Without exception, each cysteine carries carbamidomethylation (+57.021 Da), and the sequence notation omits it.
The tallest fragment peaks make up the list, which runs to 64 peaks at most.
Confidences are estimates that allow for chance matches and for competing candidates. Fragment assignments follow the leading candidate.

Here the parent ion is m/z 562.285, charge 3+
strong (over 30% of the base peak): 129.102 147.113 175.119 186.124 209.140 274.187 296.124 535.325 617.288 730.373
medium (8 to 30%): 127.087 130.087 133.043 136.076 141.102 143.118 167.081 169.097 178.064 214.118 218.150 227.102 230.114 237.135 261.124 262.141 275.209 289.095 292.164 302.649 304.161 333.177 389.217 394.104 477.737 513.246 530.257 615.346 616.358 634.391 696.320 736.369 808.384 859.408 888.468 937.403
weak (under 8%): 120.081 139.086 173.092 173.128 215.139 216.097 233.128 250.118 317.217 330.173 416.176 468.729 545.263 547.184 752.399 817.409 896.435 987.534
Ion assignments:
147.113 → y1
275.209 → y2
535.325 → y4
634.391 → y5
736.369 → y11 2+
214.118 → b2
129.102 → y1-H2O
130.087 → y1-NH3
186.124 → a2
389.217 → int. PYK
547.184 → int. CQEE
133.043 → C(cam) immonium
136.076 → Y immonium
Possible identities: {"NVCQEEYKVPYKK": 0.90}
PTMs: only the fixed ones
Elemental formula: C75H117N19O23S
Calculated monoisotopic mass: 1683.8290 Da
Bond coverage: 5 of 12
Precursor neutral mass: 1683.833 Da
Residues whose order the peaks leave open: N1-V2, C3-K8, P10-Y11
Looks chimeric with: HVLVDEDVAK/2 at m/z 562.80, with y2 218.150, b2 237.135, y3 317.217, b7 808.384, y8 888.468, y9 987.534

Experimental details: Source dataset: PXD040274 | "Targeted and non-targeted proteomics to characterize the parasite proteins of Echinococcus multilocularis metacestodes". Source species: Echinococcus multilocularis. Sample conditions: material: metacestode vesicle tissue; method: nanoLC C18, Q Exactive, data-dependent label-free. The proteins were cleaved with trypsin. Fragmentation: HCD.